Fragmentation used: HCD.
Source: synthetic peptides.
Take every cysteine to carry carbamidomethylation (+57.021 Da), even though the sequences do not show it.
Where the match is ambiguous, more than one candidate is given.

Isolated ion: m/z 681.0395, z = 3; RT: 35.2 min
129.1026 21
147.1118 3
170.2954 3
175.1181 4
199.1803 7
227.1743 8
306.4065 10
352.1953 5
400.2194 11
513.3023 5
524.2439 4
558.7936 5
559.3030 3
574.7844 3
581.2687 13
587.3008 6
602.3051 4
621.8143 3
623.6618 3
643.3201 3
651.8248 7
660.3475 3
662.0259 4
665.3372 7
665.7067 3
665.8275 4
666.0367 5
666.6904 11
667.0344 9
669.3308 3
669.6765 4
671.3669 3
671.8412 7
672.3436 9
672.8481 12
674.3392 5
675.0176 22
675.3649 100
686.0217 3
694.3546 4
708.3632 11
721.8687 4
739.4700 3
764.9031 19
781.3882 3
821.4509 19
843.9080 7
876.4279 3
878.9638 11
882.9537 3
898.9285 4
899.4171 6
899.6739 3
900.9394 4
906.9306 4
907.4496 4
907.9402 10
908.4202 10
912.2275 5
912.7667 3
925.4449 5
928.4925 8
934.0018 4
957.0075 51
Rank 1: KGVDLLLEGVQGESSPTRR
Confidence in the match: 99%
Runners-up: none in contention
Modified residues: none
Monoisotopic mass: 2040.0964 Da
Mass error: +0.1 ppm
Intensity explained: 52%
Backbone bonds with an ion: 11 of 18
Precursor neutral mass: 2040.097 Da
Ion assignments: 175.12 [y1], 199.18 [internal-LL-CO], 227.17 [internal-LL], 352.20 [y6²⁺], 400.22 [b4], 513.30 [b5], 558.79 [y10²⁺], 587.30 [y11²⁺], 643.32 [y12-NH3²⁺], 651.82 [y12²⁺], 675.36 [parent-NH3³⁺], 708.36 [y13²⁺], 739.47 [b7], 764.90 [y14²⁺], 821.45 [y15²⁺], 878.96 [y16²⁺], 928.49 [y17²⁺], 934.00 [b18²⁺], 957.01 [y18²⁺]